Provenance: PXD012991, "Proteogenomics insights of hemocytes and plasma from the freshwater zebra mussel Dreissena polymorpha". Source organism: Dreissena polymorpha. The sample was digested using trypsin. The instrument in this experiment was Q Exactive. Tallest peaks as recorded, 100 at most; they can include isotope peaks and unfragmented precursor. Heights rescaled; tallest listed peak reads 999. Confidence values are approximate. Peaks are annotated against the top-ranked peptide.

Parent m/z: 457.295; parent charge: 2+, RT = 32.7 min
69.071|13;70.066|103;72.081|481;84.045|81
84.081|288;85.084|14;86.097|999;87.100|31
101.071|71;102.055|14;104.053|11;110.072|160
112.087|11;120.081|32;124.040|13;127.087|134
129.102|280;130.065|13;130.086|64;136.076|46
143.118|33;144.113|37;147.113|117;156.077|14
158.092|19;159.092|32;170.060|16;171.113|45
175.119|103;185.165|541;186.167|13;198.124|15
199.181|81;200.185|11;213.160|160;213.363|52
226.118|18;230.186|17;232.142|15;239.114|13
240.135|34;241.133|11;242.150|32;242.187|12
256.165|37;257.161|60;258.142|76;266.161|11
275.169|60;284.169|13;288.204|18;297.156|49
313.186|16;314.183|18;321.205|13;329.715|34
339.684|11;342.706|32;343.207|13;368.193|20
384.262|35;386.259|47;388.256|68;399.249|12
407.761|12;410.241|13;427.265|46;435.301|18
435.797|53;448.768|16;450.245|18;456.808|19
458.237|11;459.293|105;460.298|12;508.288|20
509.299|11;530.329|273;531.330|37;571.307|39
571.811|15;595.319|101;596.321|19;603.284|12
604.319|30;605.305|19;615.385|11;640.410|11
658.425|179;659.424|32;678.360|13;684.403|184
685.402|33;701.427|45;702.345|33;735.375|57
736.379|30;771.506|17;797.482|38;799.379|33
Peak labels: none made
Interpretation: unidentified